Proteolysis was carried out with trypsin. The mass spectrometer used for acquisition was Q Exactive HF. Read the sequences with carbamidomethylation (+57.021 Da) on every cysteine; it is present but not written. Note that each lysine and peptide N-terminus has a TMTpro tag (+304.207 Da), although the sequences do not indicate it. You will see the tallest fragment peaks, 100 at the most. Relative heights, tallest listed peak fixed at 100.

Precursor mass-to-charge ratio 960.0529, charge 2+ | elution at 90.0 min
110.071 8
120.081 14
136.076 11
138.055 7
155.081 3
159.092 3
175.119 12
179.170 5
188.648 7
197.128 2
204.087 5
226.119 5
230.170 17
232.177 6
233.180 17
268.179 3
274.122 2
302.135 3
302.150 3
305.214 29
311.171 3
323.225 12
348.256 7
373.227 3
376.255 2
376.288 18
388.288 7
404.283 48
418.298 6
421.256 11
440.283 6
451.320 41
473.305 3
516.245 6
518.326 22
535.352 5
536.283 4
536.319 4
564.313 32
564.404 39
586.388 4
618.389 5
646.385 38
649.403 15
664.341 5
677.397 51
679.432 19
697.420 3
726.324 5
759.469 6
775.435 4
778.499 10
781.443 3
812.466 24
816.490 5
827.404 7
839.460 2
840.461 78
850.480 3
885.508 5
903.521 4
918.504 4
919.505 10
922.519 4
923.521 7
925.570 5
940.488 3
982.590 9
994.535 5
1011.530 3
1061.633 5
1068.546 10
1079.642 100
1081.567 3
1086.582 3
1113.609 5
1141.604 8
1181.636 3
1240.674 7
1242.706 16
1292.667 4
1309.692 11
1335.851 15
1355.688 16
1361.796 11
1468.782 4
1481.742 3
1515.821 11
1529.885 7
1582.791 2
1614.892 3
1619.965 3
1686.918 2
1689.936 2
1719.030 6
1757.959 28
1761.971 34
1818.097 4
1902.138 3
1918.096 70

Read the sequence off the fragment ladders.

The neutral mass of the precursor (m/z 960.0529, 2+) is 1918.091 Da.

y ladder from the C-terminus, baseline water + proton = 19.018:
y1 451.320: +432.302 = K(+304.21)
y2 564.404: +113.084 = L/I
y3 679.432: +115.028 = D
y4 778.499: +99.067 = V
y5 925.570: +147.071 = F
y6 982.590: +57.020 = G
y7 1079.642: +97.052 = P
y8 1242.706: +163.064 = Y
y10 1515.821: +273.115 = a mass that would fit C(+57.02) + L/I, or S + W
From the last y ion to the whole peptide (MH+): 403.28 = V with the terminal +304.21

b series, reading in from the N-terminus, initial value a proton (1.007):
b1 404.283: +403.276 = V with the terminal +304.21
b2 564.313: +160.030 = C(+57.02)
b3 677.397: +113.084 = L/I
b4 840.461: +163.064 = Y
b6 994.535: +154.074 = a mass that would fit G + P
b7 1141.604: +147.069 = F
b8 1240.674: +99.070 = V
b9 1355.688: +115.014 = D
b10 1468.782: +113.094 = L/I
Gap from the last b ion to MH+ - H2O: 432.31 = K(+304.21)

Spectrum assigned to VCLYPGFVDLK (calc. 1918.088 Da). These steps cannot tell L from I.

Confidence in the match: 99%
Fragment assignments: [(1079.642, "y7"), (840.461, "b4"), (677.397, "b3"), (404.283, "b1"), (451.320, "y1"), (564.404, "y2"), (564.313, "b2"), (305.214, "intact tag"), (812.466, "a4"), (679.432, "y3"), (376.288, "a1"), (1242.706, "y8"), (1355.688, "b9"), (649.403, "a3"), (120.081, "imm. F"), (1515.821, "y10"), (136.076, "imm. Y"), (778.499, "y4"), (919.505, "b5-H2O"), (982.590, "y6"), (1141.604, "b7"), (1240.674, "b8"), (516.245, "int. PGFVD"), (925.570, "y5"), (994.535, "b6"), (1061.633, "y7-H2O"), (1113.609, "a7"), (1468.782, "b10"), (536.319, "a2"), (155.081, "int. PG"), (302.150, "int. PGF"), (274.122, "int. CL")]